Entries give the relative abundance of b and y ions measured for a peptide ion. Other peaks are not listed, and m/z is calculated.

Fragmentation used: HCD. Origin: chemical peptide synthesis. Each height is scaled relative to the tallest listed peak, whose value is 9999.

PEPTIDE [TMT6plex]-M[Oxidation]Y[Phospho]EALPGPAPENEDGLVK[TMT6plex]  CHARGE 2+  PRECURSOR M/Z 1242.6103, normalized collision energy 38
(376.276, 7997) (y1); (377.206, 1200) (b1); (475.344, 3200) (y2); (588.428, 900) (y3); (615.332, 400) (y9++); (620.235, 500) (b2); (645.450, 9999) (y4); (699.377, 300) (y11++)
(727.888, 100) (y12++); (749.278, 1999) (b3); (760.477, 1999) (y5); (776.414, 1200) (y13++); (820.315, 4399) (b4); (832.956, 300) (y14++); (889.519, 900) (y6); (933.399, 5000) (b5)
(1003.562, 1500) (y7); (1030.452, 200) (b6); (1087.473, 400) (b7); (1132.605, 300) (y8); (1229.657, 4899) (y9); (1255.563, 400) (b9); (1300.695, 500) (y10); (1397.747, 1600) (y11)
(1454.769, 1000) (y12); (1551.822, 6298) (y13); (1664.906, 400) (y14); (1735.943, 200) (y15)

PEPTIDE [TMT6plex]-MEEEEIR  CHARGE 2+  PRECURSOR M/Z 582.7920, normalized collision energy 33
(175.119, 3501) (y1); (288.203, 9999) (y2); (361.211, 900) (b1); (417.246, 800) (y3); (490.253, 1000) (b2); (546.288, 900) (y4); (619.296, 1400) (b3); (675.331, 500) (y5)
(748.339, 1700) (b4); (804.373, 500) (y6); (877.381, 5097) (b5); (990.465, 700) (b6)

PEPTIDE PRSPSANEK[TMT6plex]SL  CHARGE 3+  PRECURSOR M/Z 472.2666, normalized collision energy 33
(132.102, 1600) (y1); (219.134, 4299) (y2); (254.161, 900) (b2); (263.143, 1600) (b5++); (298.661, 700) (b6++); (341.193, 600) (b3); (355.683, 1999) (b7++); (420.204, 1400) (b8++)
(525.278, 3798) (b5); (576.392, 4699) (y3); (581.319, 300) (y9++); (596.315, 5600) (b6); (598.833, 9999) (b9++); (642.349, 1700) (b10++); (705.434, 1800) (y4); (710.358, 2900) (b7)
(819.477, 900) (y5); (839.401, 800) (b8)

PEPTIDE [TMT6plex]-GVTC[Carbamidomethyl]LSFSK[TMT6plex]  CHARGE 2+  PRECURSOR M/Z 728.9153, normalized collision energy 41
(287.192, 9999) (b1); (376.276, 7099) (y1); (386.260, 7499) (b2); (463.308, 6801) (y2); (487.308, 4599) (b3); (610.376, 5698) (y3); (647.338, 9301) (b4); (697.408, 7997) (y4)
(760.422, 4499) (b5); (810.492, 2900) (y5); (847.455, 6601) (b6); (970.523, 3200) (y6); (994.523, 2099) (b7); (1071.571, 4599) (y7); (1081.555, 2099) (b8); (1170.639, 600) (y8)

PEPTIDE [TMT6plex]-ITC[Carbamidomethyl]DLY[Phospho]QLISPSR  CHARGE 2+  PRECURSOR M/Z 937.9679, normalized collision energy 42
(175.119, 7299) (y1); (343.254, 9701) (b1); (359.204, 7201) (y3); (444.302, 3701) (b2); (446.236, 9198) (y4); (559.320, 1800) (y5); (604.333, 1600) (b3); (672.404, 1300) (y6)
(719.360, 9999) (b4); (800.462, 800) (y7); (832.444, 4799) (b5); (1075.473, 2800) (b6); (1156.576, 2700) (y9); (1203.532, 1800) (b7)

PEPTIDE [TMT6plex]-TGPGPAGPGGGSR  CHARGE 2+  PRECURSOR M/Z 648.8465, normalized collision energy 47
(175.119, 7997) (y1); (331.218, 6699) (b1); (388.239, 5898) (b2); (530.268, 2700) (y6); (542.314, 9999) (b4); (587.290, 4099) (y7); (658.327, 1999) (y8); (710.403, 3401) (b6)
(755.379, 2800) (y9); (767.425, 4499) (b7); (812.401, 1899) (y10); (909.454, 3501) (y11); (966.475, 4499) (y12)

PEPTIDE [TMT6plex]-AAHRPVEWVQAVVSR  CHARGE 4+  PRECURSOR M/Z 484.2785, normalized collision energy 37
(175.119, 1500) (y1); (230.648, 100) (y4++); (262.151, 1200) (y2); (301.207, 300) (b1); (330.861, 200) (b7+++); (333.206, 600) (b4++); (361.219, 3200) (y3); (372.244, 300) (b2)
(381.732, 100) (b5++); (392.887, 500) (b8+++); (431.266, 600) (b6++); (460.288, 2600) (y4); (495.788, 9999) (b7++); (509.303, 200) (b3); (525.298, 200) (b12+++); (531.325, 4599) (y5)
(558.321, 100) (b13+++); (588.827, 7699) (b8++); (638.362, 2700) (b9++); (659.383, 2700) (y6); (665.404, 200) (b4); (702.391, 1899) (b10++); (737.909, 400) (b11++); (758.452, 100) (y7)
(990.568, 500) (b7); (1176.648, 200) (b8)

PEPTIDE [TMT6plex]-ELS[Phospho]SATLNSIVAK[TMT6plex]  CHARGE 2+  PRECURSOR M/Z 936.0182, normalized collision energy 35
(359.213, 9901) (b1); (376.276, 9999) (y1); (447.313, 9901) (y2); (472.297, 4799) (b2); (546.381, 6801) (y3); (639.295, 200) (b3); (659.465, 1600) (y4); (700.373, 400) (y11++)
(746.497, 2500) (y5); (797.364, 500) (b5); (860.540, 3200) (y6); (973.624, 1800) (y7); (1074.672, 1600) (y8); (1145.709, 700) (y9); (1232.741, 1200) (y10)

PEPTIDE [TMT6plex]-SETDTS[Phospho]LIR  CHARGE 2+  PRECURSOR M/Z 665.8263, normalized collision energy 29
(175.119, 6899) (y1); (288.203, 1200) (y2); (317.202, 800) (b1); (401.287, 2099) (y3); (446.245, 1200) (b2); (547.292, 500) (b3); (662.319, 9999) (b4); (669.333, 500) (y5)
(763.367, 300) (b5); (1156.534, 400) (b8)

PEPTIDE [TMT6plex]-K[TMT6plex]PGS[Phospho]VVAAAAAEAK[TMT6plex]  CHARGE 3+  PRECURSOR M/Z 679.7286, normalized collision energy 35
(294.218, 2199) (b1++); (324.200, 100) (y4++); (371.255, 700) (b3++); (376.276, 4099) (y1); (447.313, 5000) (y2); (553.822, 1800) (b6++); (587.428, 2400) (b1); (589.341, 1700) (b7++)
(624.859, 1400) (b8++); (647.393, 9999) (y4); (660.378, 1400) (b9++); (695.897, 700) (b10++); (718.430, 3501) (y5); (731.415, 200) (b11++); (789.467, 2400) (y6); (795.936, 200) (b12++)
(860.504, 1600) (y7); (931.541, 1600) (y8); (1030.609, 500) (y9); (1129.678, 400) (y10)

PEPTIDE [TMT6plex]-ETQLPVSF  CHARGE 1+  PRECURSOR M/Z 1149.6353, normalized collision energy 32
(253.118, 100) (y2); (359.213, 1100) (b1); (449.239, 700) (y4); (460.260, 1400) (b2); (562.324, 300) (y5); (588.319, 9999) (b3); (701.403, 9701) (b4); (798.456, 900) (b5)
(897.524, 1600) (b6); (984.556, 900) (b7)